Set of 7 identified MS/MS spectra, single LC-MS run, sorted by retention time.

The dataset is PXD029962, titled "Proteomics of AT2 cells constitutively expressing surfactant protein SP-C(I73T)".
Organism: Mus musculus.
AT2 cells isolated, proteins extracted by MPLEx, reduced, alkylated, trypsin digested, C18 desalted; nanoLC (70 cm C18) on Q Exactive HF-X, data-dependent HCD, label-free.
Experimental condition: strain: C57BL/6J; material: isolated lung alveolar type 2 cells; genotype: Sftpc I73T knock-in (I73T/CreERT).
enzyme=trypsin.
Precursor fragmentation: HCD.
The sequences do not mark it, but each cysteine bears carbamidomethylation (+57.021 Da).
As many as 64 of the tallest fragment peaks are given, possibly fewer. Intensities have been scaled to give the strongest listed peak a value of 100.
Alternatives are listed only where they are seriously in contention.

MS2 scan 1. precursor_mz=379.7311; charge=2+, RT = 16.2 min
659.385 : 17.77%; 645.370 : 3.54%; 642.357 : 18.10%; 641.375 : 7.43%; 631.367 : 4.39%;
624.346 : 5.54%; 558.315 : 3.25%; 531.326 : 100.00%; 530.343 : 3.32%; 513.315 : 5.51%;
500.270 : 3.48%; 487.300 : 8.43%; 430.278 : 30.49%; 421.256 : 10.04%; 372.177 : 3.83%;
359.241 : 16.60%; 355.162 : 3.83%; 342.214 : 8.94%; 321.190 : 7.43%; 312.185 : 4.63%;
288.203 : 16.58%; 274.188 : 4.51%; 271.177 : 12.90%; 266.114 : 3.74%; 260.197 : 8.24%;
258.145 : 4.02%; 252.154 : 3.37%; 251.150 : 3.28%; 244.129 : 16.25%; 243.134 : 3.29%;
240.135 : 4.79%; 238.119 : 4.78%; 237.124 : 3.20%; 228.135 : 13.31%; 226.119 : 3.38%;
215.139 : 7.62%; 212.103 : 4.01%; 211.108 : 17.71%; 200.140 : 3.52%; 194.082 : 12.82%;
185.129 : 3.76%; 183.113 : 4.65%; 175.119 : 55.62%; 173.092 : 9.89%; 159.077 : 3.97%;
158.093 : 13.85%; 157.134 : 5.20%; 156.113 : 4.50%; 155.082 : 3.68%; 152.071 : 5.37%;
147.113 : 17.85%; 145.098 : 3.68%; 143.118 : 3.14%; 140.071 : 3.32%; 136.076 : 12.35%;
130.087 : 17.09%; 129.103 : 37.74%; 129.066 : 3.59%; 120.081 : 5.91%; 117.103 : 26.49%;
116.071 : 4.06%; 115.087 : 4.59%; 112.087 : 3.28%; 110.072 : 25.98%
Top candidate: VQTAALR (0.95)
Mods: none
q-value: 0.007
Peak identities: Imm-R-17 at 112.087, internal-TA-28 at 145.098, internal-TA-18 at 155.082, internal-AL-28 at 157.134, y1-17 at 158.093, internal-TA at 173.092, y1 at 175.119, internal-AL at 185.129, a2 at 200.140, b2-17 at 211.108, internal-TAA-18 at 226.119, b2 at 228.135, internal-TAA at 244.129, y2-17 at 271.177, y2 at 288.203, y6-18^2 at 321.190, y3-17 at 342.214, y3 at 359.241, y4 at 430.278, y5-18 at 513.315, y5 at 531.326, y6-18 at 641.375, y6-17 at 642.357, y6 at 659.385

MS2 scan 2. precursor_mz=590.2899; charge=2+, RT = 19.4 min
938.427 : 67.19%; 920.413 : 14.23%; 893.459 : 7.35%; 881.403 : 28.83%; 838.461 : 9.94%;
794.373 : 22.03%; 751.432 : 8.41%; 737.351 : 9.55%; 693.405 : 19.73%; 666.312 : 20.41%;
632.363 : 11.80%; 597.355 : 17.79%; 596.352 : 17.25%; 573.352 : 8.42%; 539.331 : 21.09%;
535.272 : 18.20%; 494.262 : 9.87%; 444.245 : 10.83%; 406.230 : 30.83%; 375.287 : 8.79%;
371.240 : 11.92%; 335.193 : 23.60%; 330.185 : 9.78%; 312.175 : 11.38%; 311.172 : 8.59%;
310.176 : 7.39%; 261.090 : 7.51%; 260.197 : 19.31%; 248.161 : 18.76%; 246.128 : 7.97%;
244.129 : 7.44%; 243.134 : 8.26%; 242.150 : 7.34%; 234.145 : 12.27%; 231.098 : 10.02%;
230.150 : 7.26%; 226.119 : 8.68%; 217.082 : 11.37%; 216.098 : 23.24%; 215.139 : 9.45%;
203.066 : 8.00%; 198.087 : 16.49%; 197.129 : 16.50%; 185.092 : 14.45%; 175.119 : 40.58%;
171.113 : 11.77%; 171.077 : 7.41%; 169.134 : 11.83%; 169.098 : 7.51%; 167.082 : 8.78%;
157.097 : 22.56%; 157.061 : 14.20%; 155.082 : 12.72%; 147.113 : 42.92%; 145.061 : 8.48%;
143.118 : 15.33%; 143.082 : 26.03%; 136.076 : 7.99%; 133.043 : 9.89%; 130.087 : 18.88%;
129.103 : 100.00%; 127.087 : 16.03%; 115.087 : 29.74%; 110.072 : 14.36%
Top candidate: AAVGSGAMEASTK (0.99)
Mods: none
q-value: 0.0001
Source protein: TLC domain-containing protein 4 (Tlcd4, Q8CGF5)
Peak identities: a2 at 115.087, y1-18 at 129.103, y1-17 at 130.087, b2 at 143.082, y1 at 147.113, internal-SGA-18 at 198.087, internal-SGA at 216.098, internal-VGS-18 at 226.119, y2-18 at 230.150, b3 at 242.150, internal-VGS at 244.129, y2 at 248.161, y3 at 335.193, y4 at 406.230, y5 at 535.272, y6 at 666.312, y7 at 737.351, y8 at 794.373, y9 at 881.403, y10-18 at 920.413, y10 at 938.427

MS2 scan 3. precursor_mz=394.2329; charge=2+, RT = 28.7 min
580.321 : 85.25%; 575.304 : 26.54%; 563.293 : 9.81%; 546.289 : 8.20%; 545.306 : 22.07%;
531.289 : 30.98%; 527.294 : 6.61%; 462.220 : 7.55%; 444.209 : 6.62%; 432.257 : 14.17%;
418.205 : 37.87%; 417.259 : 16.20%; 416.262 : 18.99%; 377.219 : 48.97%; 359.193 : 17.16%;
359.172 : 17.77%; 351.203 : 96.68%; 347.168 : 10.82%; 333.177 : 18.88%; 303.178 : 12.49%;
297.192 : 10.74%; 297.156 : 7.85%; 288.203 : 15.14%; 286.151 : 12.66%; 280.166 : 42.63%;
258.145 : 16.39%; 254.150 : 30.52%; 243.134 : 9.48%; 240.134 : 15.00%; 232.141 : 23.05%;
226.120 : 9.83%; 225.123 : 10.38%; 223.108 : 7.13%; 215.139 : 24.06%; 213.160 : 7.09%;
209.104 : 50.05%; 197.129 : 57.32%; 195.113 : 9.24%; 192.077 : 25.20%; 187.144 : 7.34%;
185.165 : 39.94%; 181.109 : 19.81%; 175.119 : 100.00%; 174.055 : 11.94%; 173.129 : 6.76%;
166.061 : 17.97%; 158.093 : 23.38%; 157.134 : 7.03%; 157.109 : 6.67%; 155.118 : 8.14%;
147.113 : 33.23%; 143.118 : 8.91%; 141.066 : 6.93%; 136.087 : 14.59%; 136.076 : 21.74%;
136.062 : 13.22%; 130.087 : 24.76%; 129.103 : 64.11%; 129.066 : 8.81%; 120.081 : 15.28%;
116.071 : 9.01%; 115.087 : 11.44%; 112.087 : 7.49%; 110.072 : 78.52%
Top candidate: LVLEGEK (0.90)
Mods: none
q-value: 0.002
Source protein: Nesprin-2 (Syne2, Q6ZWQ0)
Peak identities: y1-18 at 129.103, y1-17 at 130.087, y1 at 147.113, a2 at 185.165, b2 at 213.160, y2-18 at 258.145, y3 at 333.177, y4-18 at 444.209, y4 at 462.220, y5 at 575.304

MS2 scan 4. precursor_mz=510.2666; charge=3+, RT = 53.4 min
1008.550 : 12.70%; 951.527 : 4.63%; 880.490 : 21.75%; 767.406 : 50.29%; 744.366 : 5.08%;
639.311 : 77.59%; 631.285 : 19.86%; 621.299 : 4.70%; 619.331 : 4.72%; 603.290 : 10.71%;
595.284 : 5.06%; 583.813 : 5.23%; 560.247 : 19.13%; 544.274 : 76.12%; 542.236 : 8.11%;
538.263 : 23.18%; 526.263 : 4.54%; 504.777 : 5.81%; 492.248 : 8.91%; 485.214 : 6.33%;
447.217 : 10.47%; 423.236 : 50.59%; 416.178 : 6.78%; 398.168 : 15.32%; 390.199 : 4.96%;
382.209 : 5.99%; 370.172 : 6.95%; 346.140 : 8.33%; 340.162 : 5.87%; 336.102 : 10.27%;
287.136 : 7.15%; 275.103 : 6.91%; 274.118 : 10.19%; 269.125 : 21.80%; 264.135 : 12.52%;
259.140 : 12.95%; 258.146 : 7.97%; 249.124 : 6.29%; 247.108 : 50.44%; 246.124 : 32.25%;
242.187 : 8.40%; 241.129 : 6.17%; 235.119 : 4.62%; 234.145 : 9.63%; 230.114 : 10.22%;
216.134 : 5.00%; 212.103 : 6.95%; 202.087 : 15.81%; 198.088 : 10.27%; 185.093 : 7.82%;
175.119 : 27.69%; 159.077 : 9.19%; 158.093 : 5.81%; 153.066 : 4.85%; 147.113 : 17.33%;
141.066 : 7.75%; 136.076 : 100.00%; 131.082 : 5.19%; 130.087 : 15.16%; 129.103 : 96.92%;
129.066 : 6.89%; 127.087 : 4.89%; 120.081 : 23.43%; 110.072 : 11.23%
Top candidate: QYAGTGALKTDFTR (0.99)
Mods: none
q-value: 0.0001
Source protein: Phosphatidylinositol-3-phosphatase SAC1 (Sacm1l, Q9EP69)
Peak identities: Imm-F at 120.081, internal-AG at 129.066, internal-GT-28 at 131.082, Imm-Y at 136.076, internal-GT-18 at 141.066, y1-17 at 158.093, internal-GT at 159.077, y1 at 175.119, internal-AGT-18 at 212.103, internal-AGT at 230.114, internal-LK at 242.187, internal-FT at 249.124, y2-17 at 259.140, a2 at 264.135, b2-18 at 274.118, b2-17 at 275.103, internal-AGTG at 287.136, b3-17 at 346.140, y3 at 423.236, internal-KTDF at 492.248, y9^2 at 504.777, y4 at 538.263, b6-18 at 560.247, y11^2 at 583.813, y12^2 at 619.331, y5-18 at 621.299, b7-18 at 631.285, y5 at 639.311, b8-18 at 744.366, y6 at 767.406, y7 at 880.490, y8 at 951.527, y9 at 1008.550

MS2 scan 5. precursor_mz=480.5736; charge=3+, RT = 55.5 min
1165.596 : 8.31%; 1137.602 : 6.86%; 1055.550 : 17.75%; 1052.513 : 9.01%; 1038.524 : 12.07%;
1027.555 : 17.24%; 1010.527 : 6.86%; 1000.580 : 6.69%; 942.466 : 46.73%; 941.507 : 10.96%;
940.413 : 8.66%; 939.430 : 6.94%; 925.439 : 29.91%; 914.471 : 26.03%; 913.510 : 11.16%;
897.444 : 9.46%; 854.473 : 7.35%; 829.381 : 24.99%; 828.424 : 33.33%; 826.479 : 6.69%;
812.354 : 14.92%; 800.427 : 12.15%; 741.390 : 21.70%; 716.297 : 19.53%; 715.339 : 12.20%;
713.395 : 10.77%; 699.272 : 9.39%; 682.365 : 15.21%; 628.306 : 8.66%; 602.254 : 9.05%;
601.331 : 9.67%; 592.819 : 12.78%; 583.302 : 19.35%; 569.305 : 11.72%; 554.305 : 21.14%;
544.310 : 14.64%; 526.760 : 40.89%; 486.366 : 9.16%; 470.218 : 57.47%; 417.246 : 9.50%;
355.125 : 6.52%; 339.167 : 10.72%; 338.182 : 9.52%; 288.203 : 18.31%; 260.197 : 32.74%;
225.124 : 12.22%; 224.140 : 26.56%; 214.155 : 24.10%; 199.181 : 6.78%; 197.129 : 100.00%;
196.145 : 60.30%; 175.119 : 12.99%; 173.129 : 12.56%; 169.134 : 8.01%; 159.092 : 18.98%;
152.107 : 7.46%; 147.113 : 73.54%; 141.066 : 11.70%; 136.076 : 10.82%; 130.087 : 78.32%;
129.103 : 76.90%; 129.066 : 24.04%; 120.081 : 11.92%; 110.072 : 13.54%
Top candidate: QENLSWQHELR (0.90)
Mods: none
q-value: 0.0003
Source protein: Golgb1 protein (Golgb1, B2RWW2)
Peak identities: Imm-H at 110.072, Imm-W at 159.092, y1 at 175.119, y2 at 288.203, b3-17 at 355.125, y3 at 417.246, y4 at 554.305, y5 at 682.365

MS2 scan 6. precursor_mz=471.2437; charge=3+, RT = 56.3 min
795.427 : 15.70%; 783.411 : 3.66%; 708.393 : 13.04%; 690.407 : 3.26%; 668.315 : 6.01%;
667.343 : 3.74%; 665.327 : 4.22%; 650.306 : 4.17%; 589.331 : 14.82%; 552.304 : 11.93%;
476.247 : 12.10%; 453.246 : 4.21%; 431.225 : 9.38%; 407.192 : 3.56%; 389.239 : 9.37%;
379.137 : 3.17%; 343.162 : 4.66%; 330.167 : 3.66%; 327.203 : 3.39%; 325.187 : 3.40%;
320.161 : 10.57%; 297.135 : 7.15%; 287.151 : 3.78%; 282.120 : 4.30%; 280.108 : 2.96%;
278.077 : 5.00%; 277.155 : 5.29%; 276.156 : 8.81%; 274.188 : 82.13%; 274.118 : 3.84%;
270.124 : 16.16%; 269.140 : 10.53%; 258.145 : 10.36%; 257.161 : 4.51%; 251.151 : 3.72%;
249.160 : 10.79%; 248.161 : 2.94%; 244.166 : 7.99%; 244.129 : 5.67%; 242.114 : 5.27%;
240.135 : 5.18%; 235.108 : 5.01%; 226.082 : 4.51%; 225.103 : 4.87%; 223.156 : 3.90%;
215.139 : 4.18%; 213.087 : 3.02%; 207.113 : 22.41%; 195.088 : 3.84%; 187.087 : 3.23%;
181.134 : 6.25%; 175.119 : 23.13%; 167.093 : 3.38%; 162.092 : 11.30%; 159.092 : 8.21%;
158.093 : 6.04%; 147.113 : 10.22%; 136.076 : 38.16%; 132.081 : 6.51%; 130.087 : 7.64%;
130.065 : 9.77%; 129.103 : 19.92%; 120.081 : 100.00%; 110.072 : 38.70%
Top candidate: QWLNSGHISDVR (0.90)
Mods: none
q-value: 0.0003
Source protein: Protein phosphatase 1 regulatory subunit 12A (Ppp1r12a, Q9DBR7)
Peak identities: Imm-H at 110.072, y1-17 at 158.093, Imm-W at 159.092, y1 at 175.119, y2-17 at 257.161, y2 at 274.188, internal-SGH at 282.120, a2 at 287.151, b2-18 at 297.135, y4 at 476.247, y5 at 589.331, b6-18 at 668.315, y7 at 783.411

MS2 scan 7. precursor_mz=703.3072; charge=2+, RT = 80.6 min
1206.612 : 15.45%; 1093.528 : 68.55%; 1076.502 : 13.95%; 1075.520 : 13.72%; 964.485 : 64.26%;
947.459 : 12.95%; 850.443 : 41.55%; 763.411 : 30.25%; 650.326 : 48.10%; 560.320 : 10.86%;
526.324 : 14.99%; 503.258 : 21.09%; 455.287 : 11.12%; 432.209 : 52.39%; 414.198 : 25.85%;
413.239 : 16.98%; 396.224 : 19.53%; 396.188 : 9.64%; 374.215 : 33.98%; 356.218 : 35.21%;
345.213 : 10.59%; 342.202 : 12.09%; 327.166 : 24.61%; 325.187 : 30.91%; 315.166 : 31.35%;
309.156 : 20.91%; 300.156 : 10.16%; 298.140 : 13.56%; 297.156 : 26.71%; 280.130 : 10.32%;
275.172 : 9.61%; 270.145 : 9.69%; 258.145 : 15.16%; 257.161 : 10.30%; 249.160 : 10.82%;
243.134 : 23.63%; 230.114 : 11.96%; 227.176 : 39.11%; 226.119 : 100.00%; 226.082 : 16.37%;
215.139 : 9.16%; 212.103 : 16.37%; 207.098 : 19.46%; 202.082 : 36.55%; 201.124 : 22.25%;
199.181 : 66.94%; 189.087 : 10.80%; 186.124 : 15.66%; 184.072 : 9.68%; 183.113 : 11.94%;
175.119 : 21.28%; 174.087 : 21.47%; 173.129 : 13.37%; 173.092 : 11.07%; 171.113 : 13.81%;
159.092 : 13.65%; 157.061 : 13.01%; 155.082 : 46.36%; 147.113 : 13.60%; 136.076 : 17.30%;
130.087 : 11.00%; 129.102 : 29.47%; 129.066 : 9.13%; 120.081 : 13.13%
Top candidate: ENEDGWDWVQK (0.90)
Mods: none
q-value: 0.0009
Source protein: Integrin alpha-9 (Itga9, B8JK39)
Peak identities: y1-18 at 129.102, y1-17 at 130.087, y1 at 147.113, Imm-W at 159.092, b2-18 at 226.082, y2-18 at 257.161, y2-17 at 258.145, y2 at 275.172, y4 at 560.320